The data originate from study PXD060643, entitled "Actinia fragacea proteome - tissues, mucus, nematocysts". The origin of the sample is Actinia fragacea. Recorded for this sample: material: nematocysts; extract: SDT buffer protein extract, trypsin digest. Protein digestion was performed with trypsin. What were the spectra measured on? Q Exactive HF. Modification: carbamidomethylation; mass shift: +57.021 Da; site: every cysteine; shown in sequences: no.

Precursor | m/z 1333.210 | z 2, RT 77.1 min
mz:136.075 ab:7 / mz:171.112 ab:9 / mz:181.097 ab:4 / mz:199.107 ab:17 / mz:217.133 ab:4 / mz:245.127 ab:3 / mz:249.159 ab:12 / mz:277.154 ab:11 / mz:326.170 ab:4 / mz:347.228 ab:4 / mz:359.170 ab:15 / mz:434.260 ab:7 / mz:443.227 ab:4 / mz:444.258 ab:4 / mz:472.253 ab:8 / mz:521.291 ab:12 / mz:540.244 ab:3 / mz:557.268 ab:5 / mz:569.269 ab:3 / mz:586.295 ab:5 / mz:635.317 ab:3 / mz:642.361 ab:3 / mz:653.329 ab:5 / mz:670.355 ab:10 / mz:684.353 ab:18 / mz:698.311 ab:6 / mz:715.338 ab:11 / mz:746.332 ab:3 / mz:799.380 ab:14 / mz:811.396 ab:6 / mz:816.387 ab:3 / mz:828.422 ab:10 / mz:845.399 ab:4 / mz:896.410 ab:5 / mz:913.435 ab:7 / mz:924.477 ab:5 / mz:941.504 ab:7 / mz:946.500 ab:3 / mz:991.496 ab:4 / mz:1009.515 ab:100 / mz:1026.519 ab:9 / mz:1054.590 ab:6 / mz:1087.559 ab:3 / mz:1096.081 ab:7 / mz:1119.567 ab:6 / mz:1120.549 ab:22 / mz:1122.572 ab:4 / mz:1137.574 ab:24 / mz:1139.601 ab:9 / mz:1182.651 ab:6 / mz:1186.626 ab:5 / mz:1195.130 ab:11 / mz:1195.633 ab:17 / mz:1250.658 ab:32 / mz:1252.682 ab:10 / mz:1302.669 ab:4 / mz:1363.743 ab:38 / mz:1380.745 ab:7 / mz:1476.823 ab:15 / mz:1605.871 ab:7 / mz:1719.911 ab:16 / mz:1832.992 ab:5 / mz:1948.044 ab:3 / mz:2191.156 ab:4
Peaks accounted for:
ion	m/z
y9	1009.515
y12	1363.743
y11	1250.658
y10	1137.574
y10-NH3	1120.549
y6	684.353
y21²⁺+i	1195.633
internal-PT	199.107
y15	1719.911
internal-PFN	359.170
y13	1476.823
y7	799.380
a2	249.159
y5	521.291
b2	277.154
internal-PFNLNE	715.338
y21²⁺	1195.130
internal-PTPFNL	670.355
internal-PT-CO	171.112
internal-PFNL	472.253
y14	1605.871
Imm-Y	136.075
y19²⁺	1096.081
y4	434.260
y10-H2O	1119.567
internal-PTPFN	557.268
internal-PFNLN	586.295
y16	1832.992
y21-NH3²⁺	1186.626
internal-PT-H2O	181.097
internal-PID	326.170
internal-PTPF	443.227
b11	1302.669
y19	2191.156
y3	347.228
internal-PF-CO	217.133
b7-NH3	816.387
y19-NH3²⁺	1087.559
internal-PF	245.127
b8	946.500
Interpretation: YLPTPFNLNEILLQPIDYSSTVK (prob. 0.99)
Formula: C125H193N27O37 | Calculated monoisotopic mass: 2664.4051 Da | Share of listed intensity explained: 79% | Cleavages seen: 15 of 22 | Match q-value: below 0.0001 | Source protein: Uncharacterized protein LOC116293405 (LOC116293405, A0A6P8HNS4) | Position in protein: 52-74 | Stretches of unproven order: Y1-L2, P3-T4, P5-N7, P15-I16, T21-K23